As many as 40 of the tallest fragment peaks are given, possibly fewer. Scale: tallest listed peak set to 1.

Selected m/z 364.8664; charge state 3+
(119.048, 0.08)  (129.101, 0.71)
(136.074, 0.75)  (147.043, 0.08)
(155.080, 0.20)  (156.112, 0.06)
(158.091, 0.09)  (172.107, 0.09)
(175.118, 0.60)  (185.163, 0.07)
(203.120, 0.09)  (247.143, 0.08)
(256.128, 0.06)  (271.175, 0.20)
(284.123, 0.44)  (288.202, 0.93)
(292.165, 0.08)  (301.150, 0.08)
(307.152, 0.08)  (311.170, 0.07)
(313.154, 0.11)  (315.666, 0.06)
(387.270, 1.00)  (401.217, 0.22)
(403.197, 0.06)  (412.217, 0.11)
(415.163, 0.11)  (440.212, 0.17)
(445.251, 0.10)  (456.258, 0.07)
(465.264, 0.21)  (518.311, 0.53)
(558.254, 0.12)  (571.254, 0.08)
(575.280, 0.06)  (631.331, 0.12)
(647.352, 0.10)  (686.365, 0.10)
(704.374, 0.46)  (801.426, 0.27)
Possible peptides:
1) YKPGEMVLR, firm
PTMs: none; Chemical formula: C49H81N13O13S; Intensity explained: 76%; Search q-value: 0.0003; Neutral mass: 1091.577 Da; Order taken from the database: none
Interpreted peaks:
m/z 387.270: y3
m/z 288.202: y2
m/z 136.074: Imm-Y
m/z 175.118: y1
m/z 518.311: y4
m/z 704.374: y6
m/z 284.123: int. PGE
m/z 801.426: y7
m/z 401.217: y7^2
m/z 465.264: y8^2
m/z 271.175: y2-17
m/z 155.080: int. PG
m/z 558.254: b5-17
m/z 415.163: int. PGEM
m/z 412.217: int. KPGE
m/z 647.352: y5
m/z 686.365: y6-18
m/z 158.091: y1-17
m/z 292.165: b2
m/z 456.258: y8-18^2
m/z 403.197: b7^2
m/z 315.666: y5-17^2
m/z 575.280: b5

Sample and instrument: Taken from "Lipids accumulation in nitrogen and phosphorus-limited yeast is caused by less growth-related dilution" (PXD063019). The study covers Yarrowia lipolytica and Rhodotorula toruloides. Protease used: trypsin. Method used for fragmentation: HCD.